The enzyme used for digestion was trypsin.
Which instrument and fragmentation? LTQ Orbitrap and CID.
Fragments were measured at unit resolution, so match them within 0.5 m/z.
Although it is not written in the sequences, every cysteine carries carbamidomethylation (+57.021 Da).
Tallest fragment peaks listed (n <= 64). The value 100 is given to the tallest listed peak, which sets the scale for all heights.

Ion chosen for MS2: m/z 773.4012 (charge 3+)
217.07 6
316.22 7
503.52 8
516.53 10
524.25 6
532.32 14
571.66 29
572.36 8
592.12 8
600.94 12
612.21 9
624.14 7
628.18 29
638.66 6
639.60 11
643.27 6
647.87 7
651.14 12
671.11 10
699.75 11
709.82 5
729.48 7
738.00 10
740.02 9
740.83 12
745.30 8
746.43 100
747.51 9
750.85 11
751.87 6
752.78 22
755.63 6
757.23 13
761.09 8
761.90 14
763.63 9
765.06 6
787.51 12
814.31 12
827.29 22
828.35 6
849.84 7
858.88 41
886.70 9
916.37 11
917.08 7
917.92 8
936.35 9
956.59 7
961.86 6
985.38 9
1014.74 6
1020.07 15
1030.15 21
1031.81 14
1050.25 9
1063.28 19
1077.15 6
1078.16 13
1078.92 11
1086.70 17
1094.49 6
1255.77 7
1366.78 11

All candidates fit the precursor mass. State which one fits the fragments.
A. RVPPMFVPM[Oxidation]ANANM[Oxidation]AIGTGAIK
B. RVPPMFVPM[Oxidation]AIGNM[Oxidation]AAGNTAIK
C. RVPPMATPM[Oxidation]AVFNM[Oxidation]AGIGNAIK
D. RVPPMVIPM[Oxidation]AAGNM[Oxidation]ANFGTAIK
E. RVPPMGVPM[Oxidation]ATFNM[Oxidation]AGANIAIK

B, namely RVPPMFVPM[Oxidation]AIGNM[Oxidation]AAGNTAIK. b and y ions matched: 8 for A, 17 for B, 3 for C, 6 for D and 6 for E.

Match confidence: very strong, 99%
Fragment ions:
mz,ion
532.32,y11^2
571.66,b10^2
628.18,b11^2
647.87,b12-18^2
745.30,y8
746.43,y15^2
787.51,b14^2
827.29,b7
828.35,b7 iso1
858.88,b16^2
985.38,b19-18^2
1030.15,b20^2
1031.81,y20^2
1086.70,b21^2
1255.77,b11